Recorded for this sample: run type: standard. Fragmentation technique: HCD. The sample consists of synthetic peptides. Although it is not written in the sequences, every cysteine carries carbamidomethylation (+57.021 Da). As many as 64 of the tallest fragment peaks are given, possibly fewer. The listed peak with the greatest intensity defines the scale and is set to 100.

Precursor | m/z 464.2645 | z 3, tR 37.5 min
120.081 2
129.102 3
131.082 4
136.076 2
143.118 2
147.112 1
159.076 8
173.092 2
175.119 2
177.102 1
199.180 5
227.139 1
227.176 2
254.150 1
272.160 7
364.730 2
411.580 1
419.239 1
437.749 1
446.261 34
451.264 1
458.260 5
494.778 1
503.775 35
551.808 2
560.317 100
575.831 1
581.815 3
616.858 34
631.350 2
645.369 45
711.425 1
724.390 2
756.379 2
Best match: TGIIDYGIRLNR
Chance of being right: 99%
Molecular formula: C61H103N19O18; Calculated monoisotopic mass: 1389.7728 Da; Explained intensity: 91%; Bonds covered: 7 of 11; Stretches of unproven order: G7-N11
Fragment matches: 560.317 y9++; 645.369 y11++; 503.775 y8++; 616.858 y10++; 446.261 y7++; 159.076 b2+; 272.160 b3+; 458.260 precursor-H2O+++; 199.180 int. II-CO; 131.082 a2+; 175.119 y1+; 227.176 int. II; 136.076 imm. Y; 364.730 y6++; 437.749 y7-NH3++; 711.425 y6-NH3+; 254.150 b3-H2O+